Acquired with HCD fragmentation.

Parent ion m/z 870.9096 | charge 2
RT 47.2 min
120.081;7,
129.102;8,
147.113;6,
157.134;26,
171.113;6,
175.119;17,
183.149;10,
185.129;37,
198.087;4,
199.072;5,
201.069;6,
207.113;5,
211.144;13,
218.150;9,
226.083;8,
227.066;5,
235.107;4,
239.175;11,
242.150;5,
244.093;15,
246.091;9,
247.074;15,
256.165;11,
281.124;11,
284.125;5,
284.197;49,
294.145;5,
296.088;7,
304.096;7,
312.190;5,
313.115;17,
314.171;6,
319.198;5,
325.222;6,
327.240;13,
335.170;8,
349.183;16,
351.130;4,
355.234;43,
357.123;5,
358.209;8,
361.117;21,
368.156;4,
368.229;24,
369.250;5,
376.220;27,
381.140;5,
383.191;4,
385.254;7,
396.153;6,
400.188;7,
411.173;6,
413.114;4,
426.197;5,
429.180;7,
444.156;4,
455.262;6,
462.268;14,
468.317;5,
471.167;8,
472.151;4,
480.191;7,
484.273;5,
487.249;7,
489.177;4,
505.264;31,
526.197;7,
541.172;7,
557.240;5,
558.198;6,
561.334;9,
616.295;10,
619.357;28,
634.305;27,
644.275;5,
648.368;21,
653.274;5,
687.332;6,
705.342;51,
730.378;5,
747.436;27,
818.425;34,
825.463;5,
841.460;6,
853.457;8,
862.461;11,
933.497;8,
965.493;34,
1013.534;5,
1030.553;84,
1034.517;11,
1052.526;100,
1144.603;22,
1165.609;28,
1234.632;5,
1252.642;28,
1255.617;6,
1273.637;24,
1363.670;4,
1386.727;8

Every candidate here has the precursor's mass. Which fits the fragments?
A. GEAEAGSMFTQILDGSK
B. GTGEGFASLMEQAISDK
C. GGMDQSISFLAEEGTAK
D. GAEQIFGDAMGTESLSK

The answer is GGMDQSISFLAEEGTAK, option C.

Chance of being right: 0.99
Fragment matches: 120.081 is immonium F | 129.102 is y1-H2O | 147.113 is y1 | 218.150 is y2 | 246.091 is b3 | 304.096 is internal-GMD | 314.171 is internal-LAE | 319.198 is y3 | 358.209 is y4-H2O | 361.117 is b4 | 376.220 is y4 | 471.167 is b5-H2O | 472.151 is b5-NH3 | 487.249 is y5-H2O | 489.177 is b5 | 505.264 is y5 | 558.198 is b6-H2O | 616.295 is y6-H2O | 634.305 is y6 | 687.332 is y7-H2O | 705.342 is y7 | 818.425 is y8 | 965.493 is y9 | 1034.517 is y10-H2O | 1052.526 is y10 | 1165.609 is y11 | 1234.632 is y12-H2O | 1252.642 is y12 | 1363.670 is y13-NH3